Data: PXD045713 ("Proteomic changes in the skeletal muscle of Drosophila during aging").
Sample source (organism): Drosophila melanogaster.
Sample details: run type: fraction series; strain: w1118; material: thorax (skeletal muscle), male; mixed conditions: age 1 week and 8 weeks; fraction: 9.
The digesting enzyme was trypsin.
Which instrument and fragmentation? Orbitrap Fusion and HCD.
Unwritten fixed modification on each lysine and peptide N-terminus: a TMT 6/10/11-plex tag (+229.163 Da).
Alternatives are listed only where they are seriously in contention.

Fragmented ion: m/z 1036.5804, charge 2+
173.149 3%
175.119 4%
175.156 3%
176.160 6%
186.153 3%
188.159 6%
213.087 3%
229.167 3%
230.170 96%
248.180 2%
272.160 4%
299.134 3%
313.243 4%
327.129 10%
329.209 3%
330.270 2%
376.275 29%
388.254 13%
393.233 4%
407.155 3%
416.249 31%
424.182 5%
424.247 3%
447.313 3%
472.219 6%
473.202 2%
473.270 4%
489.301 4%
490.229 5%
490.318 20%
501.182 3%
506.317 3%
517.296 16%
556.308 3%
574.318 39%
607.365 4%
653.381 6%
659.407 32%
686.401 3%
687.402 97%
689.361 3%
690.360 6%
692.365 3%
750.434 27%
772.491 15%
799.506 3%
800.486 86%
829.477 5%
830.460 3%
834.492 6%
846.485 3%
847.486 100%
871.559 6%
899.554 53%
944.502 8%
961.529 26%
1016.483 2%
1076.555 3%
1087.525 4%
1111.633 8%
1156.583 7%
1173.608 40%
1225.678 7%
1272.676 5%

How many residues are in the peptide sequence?
The peptide has 14 residues.

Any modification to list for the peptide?
No modification to report.

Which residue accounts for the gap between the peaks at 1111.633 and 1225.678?
The gap equals 114.045 and corresponds to asparagine (N), which has a residue mass of 114.043.

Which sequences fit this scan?
WTGLIVPDNPPYNK
Confidence: confident, 99%
Other contenders: none

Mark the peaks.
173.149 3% [unknown]
175.119 4% [unknown]
175.156 3% [unknown]
176.160 6% [unknown]
186.153 3% [unknown]
188.159 6% [unknown]
213.087 3% [internal PD]
229.167 3% [unknown]
230.170 96% [intact tag]
248.180 2% [unknown]
272.160 4% [internal TGL]
299.134 3% [unknown]
313.243 4% [unknown]
327.129 10% [internal PDN]
329.209 3% [unknown]
330.270 2% [unknown]
376.275 29% [y1]
388.254 13% [a1]
393.233 4% [unknown]
407.155 3% [unknown]
416.249 31% [b1]
424.182 5% [internal PDNP]
424.247 3% [unknown]
447.313 3% [unknown]
472.219 6% [internal NPPY]
473.202 2% [unknown]
473.270 4% [unknown]
489.301 4% [a2]
490.229 5% [unknown]
490.318 20% [y2]
501.182 3% [unknown]
506.317 3% [unknown]
517.296 16% [b2]
556.308 3% [b3-H2O]
574.318 39% [b3]
607.365 4% [unknown]
653.381 6% [y3]
659.407 32% [a4]
686.401 3% [unknown]
687.402 97% [b4]
689.361 3% [unknown]
690.360 6% [unknown]
692.365 3% [unknown]
750.434 27% [y4]
772.491 15% [a5]
799.506 3% [unknown]
800.486 86% [b5]
829.477 5% [unknown]
830.460 3% [y5-NH3]
834.492 6% [unknown]
846.485 3% [unknown]
847.486 100% [y5]
871.559 6% [a6]
899.554 53% [b6]
944.502 8% [y6-NH3]
961.529 26% [y6]
1016.483 2% [unknown]
1076.555 3% [y7]
1087.525 4% [unknown]
1111.633 8% [b8]
1156.583 7% [y8-NH3]
1173.608 40% [y8]
1225.678 7% [b9]
1272.676 5% [y9]

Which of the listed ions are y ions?
y1, y2, y3, y4, y5, y6, y7, y8 and y9.

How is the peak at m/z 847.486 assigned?
m/z 847.486: y5, the last 5 residues (PPYNK), charge 1+.

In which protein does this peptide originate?
Ubiquitin-conjugating enzyme E2-18 kDa (Ubc10, Q7K738), residues 35 to 48.

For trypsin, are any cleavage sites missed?
Missed cleavages: none.